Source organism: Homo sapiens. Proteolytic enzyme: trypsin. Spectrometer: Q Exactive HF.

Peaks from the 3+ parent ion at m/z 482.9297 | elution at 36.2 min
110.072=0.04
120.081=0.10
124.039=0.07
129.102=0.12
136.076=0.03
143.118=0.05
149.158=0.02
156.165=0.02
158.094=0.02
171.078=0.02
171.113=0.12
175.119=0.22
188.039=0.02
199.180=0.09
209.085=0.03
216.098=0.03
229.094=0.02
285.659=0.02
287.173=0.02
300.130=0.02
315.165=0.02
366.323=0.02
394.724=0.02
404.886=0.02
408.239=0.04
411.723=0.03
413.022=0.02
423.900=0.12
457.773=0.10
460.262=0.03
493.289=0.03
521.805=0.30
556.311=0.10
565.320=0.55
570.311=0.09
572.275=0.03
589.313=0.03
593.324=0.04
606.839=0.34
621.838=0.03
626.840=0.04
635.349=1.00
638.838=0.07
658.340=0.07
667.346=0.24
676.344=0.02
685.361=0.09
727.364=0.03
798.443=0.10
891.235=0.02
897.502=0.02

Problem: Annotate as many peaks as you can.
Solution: y1 +R at 175.119; y3 +RE at 460.262; y4 +E at 589.313; y6(2+) +LL at 408.239; y7(2+) +V at 457.773; y8(2+) +A at 493.289; y9(2+) +G at 521.805; y10(2+) +S at 565.320; y11(2+) +M[+15.9949] at 638.838; y12(2+) +G at 667.346; b2 +LG at 171.113; y1-17 at 158.094; y4-17 at 572.275; y5-17 at 685.361; y6-17 at 798.443; y7-17 at 897.502; y10-18(2+) at 556.311; y11-64(2+) at 606.839; y12-64(2+) at 635.349; y12-18(2+) at 658.340; a2 at 143.118; internal SGA at 216.098; internal SGAV at 315.165

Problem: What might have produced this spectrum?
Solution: LGM[+15.9949]SGAVLLERER
Confidence in the match: secure, 99%

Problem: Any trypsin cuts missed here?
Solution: 1, C-terminal to R11.